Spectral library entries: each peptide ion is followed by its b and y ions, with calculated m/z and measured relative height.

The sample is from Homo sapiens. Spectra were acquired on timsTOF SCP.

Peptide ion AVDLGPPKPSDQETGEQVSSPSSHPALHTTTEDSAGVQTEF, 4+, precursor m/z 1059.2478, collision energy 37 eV
286.140 52 b3 / 295.129 53 y2 / 396.177 100 y3 / 399.224 21 b4 / 456.245 45 b5 / 524.235 74 y4 /
539.282 37 b11++ / 623.304 4 y5 / 667.833 49 b13++ / 680.325 53 y6 / 718.357 66 b14++ / 746.868 48 b15++ /
751.362 44 y7 / 761.836 60 y14++ / 778.446 38 b8 / 811.389 60 b16++ / 875.418 21 b17++ / 875.499 9 b9 /
924.952 44 b18++ / 968.468 41 b19++ / 1011.984 71 b20++ / 1014.469 83 y19++ / 1060.511 53 b21++ / 1077.557 37 b11 /
1082.464 34 y10 / 1104.027 37 b22++ / 1106.511 5 y21++ / 1147.543 26 b23++ / 1193.543 46 y23++ / 1243.078 64 y24++ /
1334.659 27 b13

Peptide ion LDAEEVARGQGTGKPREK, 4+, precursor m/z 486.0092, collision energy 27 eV
229.118 71 b2 / 265.158 82 y4++ / 408.240 29 y7++ / 529.309 29 y4 / 558.241 25 b5 / 607.342 86 y11++ /
642.813 32 b13++ / 642.860 51 y12++ / 657.309 16 b6 / 657.404 40 y5 / 692.394 100 y13++ / 714.426 28 y6 /
756.916 49 y14++ / 821.437 65 y15++ / 1057.575 32 y10

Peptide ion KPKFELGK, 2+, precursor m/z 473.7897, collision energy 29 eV
317.218 29 y3 / 446.261 15 y4 / 593.329 48 y5 / 630.361 46 b5 / 721.424 39 y6 / 743.445 100 b6 /
800.466 40 b7 / 818.477 61 y7

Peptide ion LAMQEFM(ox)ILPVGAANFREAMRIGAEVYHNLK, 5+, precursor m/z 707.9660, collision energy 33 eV
337.685 100 y5++ / 374.240 46 y3 / 444.228 51 b4 / 511.299 45 y4 / 573.270 30 b5 / 720.339 50 b6 /
867.374 31 b7 / 953.489 48 b17++ / 980.458 36 b8 / 1093.542 43 b9

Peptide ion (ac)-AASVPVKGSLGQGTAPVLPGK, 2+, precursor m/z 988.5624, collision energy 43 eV
204.134 20 y2 / 301.187 100 y3 / 414.271 63 y4 / 610.392 65 y6 / 681.429 29 y7 / 695.409 73 b7 /
752.430 81 b8 / 782.477 8 y8 / 839.462 47 b9 / 839.499 47 y9 / 967.557 78 y10 / 1009.568 41 b11 /
1024.579 45 y11 / 1137.663 67 y12 / 1224.695 63 y13 / 1281.716 19 y14 / 1295.695 27 b14 / 1366.733 60 b15

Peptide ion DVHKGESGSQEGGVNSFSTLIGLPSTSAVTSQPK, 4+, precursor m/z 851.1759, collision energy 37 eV
459.256 57 y4 / 551.791 66 y11++ / 659.372 28 y6 / 843.967 100 y17++ / 917.501 26 y18++ / 918.489 32 y9 /
952.424 49 b19++ / 1094.019 34 b22++ / 1102.574 21 y11 / 1272.679 23 y13

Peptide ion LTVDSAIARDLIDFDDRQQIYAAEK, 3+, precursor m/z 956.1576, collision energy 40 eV
553.801 68 y9++ / 581.293 34 y5 / 611.315 59 y10++ / 742.362 19 y12++ / 765.912 34 b14++ / 950.494 100 y8 /
1225.122 55 b21++ / 1383.748 6 b13